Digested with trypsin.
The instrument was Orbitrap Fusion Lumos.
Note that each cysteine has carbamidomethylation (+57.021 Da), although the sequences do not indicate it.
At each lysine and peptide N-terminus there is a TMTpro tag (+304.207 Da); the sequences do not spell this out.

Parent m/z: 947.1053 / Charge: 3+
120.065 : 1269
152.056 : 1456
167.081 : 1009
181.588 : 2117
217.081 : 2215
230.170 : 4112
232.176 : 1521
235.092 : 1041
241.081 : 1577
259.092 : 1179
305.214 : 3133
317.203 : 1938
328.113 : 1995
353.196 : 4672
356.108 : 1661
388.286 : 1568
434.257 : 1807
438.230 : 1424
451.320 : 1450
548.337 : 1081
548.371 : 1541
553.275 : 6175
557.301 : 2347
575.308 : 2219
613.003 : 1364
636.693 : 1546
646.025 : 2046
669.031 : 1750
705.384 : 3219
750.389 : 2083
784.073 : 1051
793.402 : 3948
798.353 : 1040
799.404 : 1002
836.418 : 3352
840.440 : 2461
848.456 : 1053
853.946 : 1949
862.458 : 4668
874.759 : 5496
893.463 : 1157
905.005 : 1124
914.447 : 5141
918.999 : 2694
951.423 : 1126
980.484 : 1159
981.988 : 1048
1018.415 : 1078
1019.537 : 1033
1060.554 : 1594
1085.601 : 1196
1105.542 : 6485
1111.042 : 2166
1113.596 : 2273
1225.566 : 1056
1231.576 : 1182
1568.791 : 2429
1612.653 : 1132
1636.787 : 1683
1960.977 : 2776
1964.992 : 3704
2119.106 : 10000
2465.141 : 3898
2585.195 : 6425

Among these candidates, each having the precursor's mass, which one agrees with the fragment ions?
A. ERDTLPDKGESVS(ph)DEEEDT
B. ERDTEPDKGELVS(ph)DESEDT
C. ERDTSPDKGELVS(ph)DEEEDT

Best fit: C
Ion matches (b and y): 6 for A, 5 for B and 10 for C.

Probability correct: 0.99
What each peak is:
y(1)	120.065
y(2)-H2O	217.081
y(2)	235.092
intact tag	305.214
b(3)(2+)	353.196
b(1)	434.257
b(5)-H2O(2+)	438.230
b(7)(2+)	553.275
b(3)	705.384
b(10)-NH3(2+)	853.946
b(10)(2+)	862.458
b(5)	893.463
prec-H3PO4(3+)	914.447
b(11)(2+)	918.999
y(9)-H3PO4	1018.415
b(14)-H3PO4(2+)	1060.554
b(7)	1105.542
y(12)-H3PO4	1636.787